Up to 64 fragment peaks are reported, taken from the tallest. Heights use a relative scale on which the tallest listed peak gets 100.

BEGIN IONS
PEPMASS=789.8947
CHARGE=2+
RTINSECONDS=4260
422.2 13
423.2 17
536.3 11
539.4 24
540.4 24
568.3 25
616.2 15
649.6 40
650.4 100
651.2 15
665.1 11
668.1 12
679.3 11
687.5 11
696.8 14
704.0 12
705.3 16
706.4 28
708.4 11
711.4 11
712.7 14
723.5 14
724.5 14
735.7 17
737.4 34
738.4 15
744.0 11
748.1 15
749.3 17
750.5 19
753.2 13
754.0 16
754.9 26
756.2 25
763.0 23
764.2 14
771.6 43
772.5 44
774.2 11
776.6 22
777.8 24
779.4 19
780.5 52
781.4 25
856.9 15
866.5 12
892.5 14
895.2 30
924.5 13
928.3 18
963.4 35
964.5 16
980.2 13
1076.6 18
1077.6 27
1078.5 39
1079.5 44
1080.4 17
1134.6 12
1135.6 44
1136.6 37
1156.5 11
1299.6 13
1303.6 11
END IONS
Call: AN(deam)GQMLAINEIFEK 95%
Theoretical neutral mass: 1577.7759 Da
Mass error: -0.7 ppm
Share of listed intensity explained: 16%
Observed mass: 1577.775 Da
Matched peaks:
m/z 423.2: y3 +FEK
m/z 536.3: y4 +I
m/z 779.4: y6 +NE
m/z 892.5: y7 +I
m/z 963.4: y8 +A
m/z 1076.6: y9 +L
m/z 616.2: b6
m/z 1156.5: b11
m/z 1303.6: b12 +F
m/z 780.5: precursor-H2O(2+)
m/z 964.5: y8 isotope

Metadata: Proteolysis was carried out with trypsin. Fragment ions were generated by CID. Fragments were measured at unit resolution, so match them within 0.5 m/z.